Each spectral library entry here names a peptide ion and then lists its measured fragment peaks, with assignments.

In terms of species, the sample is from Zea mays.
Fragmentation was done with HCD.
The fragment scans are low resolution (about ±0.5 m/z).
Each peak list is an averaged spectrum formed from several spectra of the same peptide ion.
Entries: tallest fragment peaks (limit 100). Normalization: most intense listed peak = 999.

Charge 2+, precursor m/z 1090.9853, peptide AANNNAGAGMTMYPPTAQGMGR
1697.82 | 32 <y17 isotope>
1696.87 | 27 <y17>
1626.94 | 57 <y16 isotope>
1625.87 | 122 <y16>
1569.78 | 42 <y15 isotope>
1568.85 | 66 <y15>
1498.68 | 79 <y14 isotope>
1497.72 | 186 <y14>
1441.90 | 30 <y13 isotope>
1440.72 | 55 <y13>
1310.57 | 85 <y12 isotope>
1309.65 | 170 <y12>
1250.47 | 28 <b13-NH3>
1232.58 | 26
1209.60 | 37 <y11 isotope>
1208.59 | 112 <y11>
1183.96 | 34
1182.60 | 41
1137.78 | 37
1135.60 | 28
1087.17 | 46
1078.57 | 86 <y10 isotope>
1077.58 | 197 <y10>
1073.48 | 39
1072.44 | 36
1069.55 | 42
1046.52 | 28
992.61 | 30
985.63 | 29
963.99 | 30
938.49 | 42
919.67 | 34
915.51 | 242 <y9 isotope>
914.51 | 999 <y9>
912.76 | 24
911.00 | 30
897.54 | 100
881.31 | 28
872.19 | 30
859.82 | 24
858.15 | 23
855.41 | 24
854.60 | 69
852.32 | 34
836.01 | 26
829.94 | 45
818.58 | 27 <y8 isotope>
817.48 | 57 <y8>
793.47 | 24
788.37 | 25
784.42 | 25
767.35 | 28
762.25 | 27
746.64 | 24
724.24 | 51
722.03 | 25
720.32 | 36 <y7>
707.30 | 38
699.40 | 31
690.52 | 30
675.11 | 37
668.38 | 23 <b8-NH3 isotope>
667.31 | 48 <b8-NH3>
658.09 | 45
657.11 | 42
654.60 | 26
651.51 | 23
639.48 | 39
619.39 | 52 <y6>
617.27 | 23
607.33 | 35
596.28 | 76 <b7-NH3>
579.16 | 27
577.28 | 35
575.27 | 23
562.23 | 28
556.33 | 43 <b6>
551.27 | 32
548.28 | 26 <y5>
539.30 | 59 <b6-NH3>
535.24 | 25
534.43 | 26
531.26 | 26 <y5-NH3>
522.34 | 54
505.28 | 54
494.32 | 26
477.06 | 30
468.17 | 30 <b5-NH3>
451.17 | 62
420.26 | 65 <y4>
397.14 | 33
375.21 | 23
354.09 | 26
343.34 | 27
328.08 | 38
326.13 | 33
312.23 | 25
232.07 | 28
229.12 | 25 <a3>
175.14 | 34 <y1>
Chance of being right: 0.99

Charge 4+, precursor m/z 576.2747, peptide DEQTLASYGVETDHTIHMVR
1238.64 | 109 <y10>
1109.64 | 131 <y9>
1008.51 | 110 <y8>
894.61 | 104 <y7 isotope>
893.54 | 194 <y7>
859.51 | 93
858.71 | 386 <y15++>
849.73 | 109
824.13 | 129
823.19 | 370 <y14++>
814.19 | 80
780.56 | 72
779.66 | 320 <y13++>
770.61 | 113
757.55 | 120 <y6 isotope>
756.49 | 294 <y6>
729.38 | 71
728.59 | 74
727.38 | 71 <b7-H2O>
706.98 | 77
703.49 | 69
699.02 | 235
698.04 | 999 <y12++>
693.68 | 107
689.16 | 208
681.35 | 64
680.63 | 111
674.99 | 112
670.62 | 74
669.60 | 199 <y11++>
660.60 | 80
656.40 | 103 <y5 isotope>
655.39 | 195 <y5>
650.51 | 64
641.41 | 63
639.38 | 69
620.99 | 77
620.01 | 412 <y10++>
612.09 | 114
611.00 | 373
602.33 | 94
601.56 | 72
587.38 | 69 <b5>
569.29 | 70 <b5-H2O>
566.47 | 68
565.42 | 72
558.39 | 73
555.54 | 269 <y9++>
546.48 | 104
544.52 | 77
543.31 | 159
542.32 | 320 <y4>
525.16 | 87
520.12 | 126
514.52 | 92
504.93 | 81 <y8++>
483.25 | 62
474.29 | 128 <b4>
473.32 | 70
472.26 | 127
466.25 | 81
465.30 | 91
457.34 | 62 <b4-H2O isotope>
456.26 | 156 <b4-H2O>
455.29 | 65
447.32 | 228
446.54 | 66
445.26 | 72
439.08 | 122
438.24 | 139
407.69 | 127
405.25 | 154 <y3>
379.11 | 88
373.12 | 108 <b3>
355.26 | 62
308.15 | 127
286.18 | 87
274.28 | 76 <y2>
271.91 | 83 <y4++>
262.11 | 69
245.05 | 169 <b2>
230.21 | 73
223.12 | 187
217.11 | 302 <a2>
215.18 | 130
213.07 | 73
212.16 | 83
201.16 | 67
199.14 | 84
187.11 | 291
185.10 | 132
181.05 | 141
175.12 | 233 <y1>
159.06 | 69
157.06 | 132
147.08 | 71
136.08 | 578 <immonium Y>
130.11 | 110
129.11 | 182
120.21 | 64
Chance of being right: 0.99

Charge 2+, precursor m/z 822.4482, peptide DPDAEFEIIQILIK
1317.85 | 104 <y11 isotope>
1316.87 | 262 <y11>
1246.86 | 233 <y10 isotope>
1245.82 | 598 <y10>
1158.59 | 93 <b10>
1117.80 | 389 <y9 isotope>
1116.80 | 999 <y9>
1099.75 | 51 <y9-NH3>
1031.60 | 50 <b9 isotope>
1030.59 | 136 <b9>
970.70 | 232 <y8 isotope>
969.71 | 721 <y8>
952.71 | 36
951.76 | 64 <y8-H2O>
944.63 | 67
917.49 | 327 <b8>
899.48 | 72 <b8-H2O>
873.54 | 171
872.56 | 34
857.59 | 177
841.68 | 169 <y7 isotope>
840.70 | 508 <y7>
786.50 | 75 <b7-H2O>
744.53 | 227
728.56 | 172 <y6 isotope>
727.61 | 658 <y6>
614.49 | 500 <y5>
598.43 | 86
596.44 | 109 <y5-H2O>
560.37 | 90
486.42 | 365 <y4>
468.40 | 367 <y4-H2O>
399.20 | 854 <b4>
390.26 | 187
373.32 | 377 <y3>
355.27 | 448 <y3-H2O>
269.16 | 45
260.20 | 316 <y2>
214.20 | 114
213.17 | 859 <b2>
199.23 | 98
136.04 | 58
Chance of being right: 0.99

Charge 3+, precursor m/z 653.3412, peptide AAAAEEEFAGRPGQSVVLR
1052.70 | 16
944.26 | 77 <y18++>
908.77 | 736 <y17++>
900.60 | 21
899.65 | 30 <y17-H2O++>
890.54 | 30 <b9>
855.61 | 288 <y8>
837.74 | 999 <y15++>
828.74 | 203 <y15-H2O++>
819.57 | 103 <b8>
773.21 | 978 <y14++>
701.52 | 17 <y6>
690.46 | 27
644.17 | 617 <y12++>
432.32 | 22
428.43 | 33 <y8++>
388.26 | 33
387.30 | 22 <y3>
370.23 | 40 <y3-NH3>
369.24 | 30 <y3-H2O>
268.18 | 11
257.22 | 51 <a4>
241.17 | 41
240.17 | 27
213.28 | 19
175.16 | 120 <y1>
143.10 | 304 <b2>
Chance of being right: 0.99

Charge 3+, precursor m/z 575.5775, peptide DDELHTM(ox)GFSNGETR
1051.44 | 185
1034.39 | 122
949.30 | 161
920.41 | 171
919.39 | 319
915.22 | 228 <b8>
867.41 | 256 <y8>
866.45 | 136
865.51 | 244
820.12 | 220
811.00 | 149
810.20 | 140
802.32 | 136
792.26 | 145
791.38 | 250
755.64 | 271
747.70 | 171 <y13++>
746.46 | 123
739.04 | 125
727.83 | 202
713.32 | 270
690.74 | 207
684.81 | 123
682.64 | 129
681.55 | 126
678.16 | 166
677.42 | 231
665.30 | 131
664.19 | 472 <y6 isotope>
663.23 | 938 <y6>
646.15 | 263
640.28 | 280
627.24 | 490 <y11++>
626.53 | 390
618.31 | 145
617.31 | 142
610.09 | 196 <b5>
583.93 | 157
566.47 | 142
563.19 | 146
559.30 | 167
558.18 | 184 <y10++ or y5-H2O>
548.30 | 136
541.98 | 144
534.11 | 794
517.27 | 315
504.67 | 124
498.09 | 170
497.14 | 191
492.32 | 159
481.15 | 166
472.15 | 269
463.15 | 215
462.12 | 350 <y4>
460.26 | 228
455.39 | 148
451.22 | 208
426.65 | 120
388.19 | 149
380.11 | 130
371.14 | 134
370.05 | 189
367.01 | 173
361.87 | 182
359.97 | 186 <b3>
342.15 | 128
340.02 | 127
326.08 | 133
323.22 | 126
298.97 | 124
276.07 | 486 <y2>
258.96 | 398
257.97 | 184
246.14 | 159
240.99 | 384
240.12 | 181
239.10 | 121
231.03 | 558 <b2>
229.03 | 136
226.19 | 225
213.22 | 208
203.03 | 657 <a2>
202.20 | 122
201.13 | 243
199.02 | 138
197.13 | 128
195.14 | 167
186.98 | 232
185.10 | 478
175.15 | 254 <y1>
171.04 | 204
169.94 | 225
160.02 | 143
159.02 | 999
155.09 | 214
147.18 | 365
130.13 | 390
129.15 | 435
120.20 | 765 <immonium F>
110.28 | 125
Chance of being right: 0.99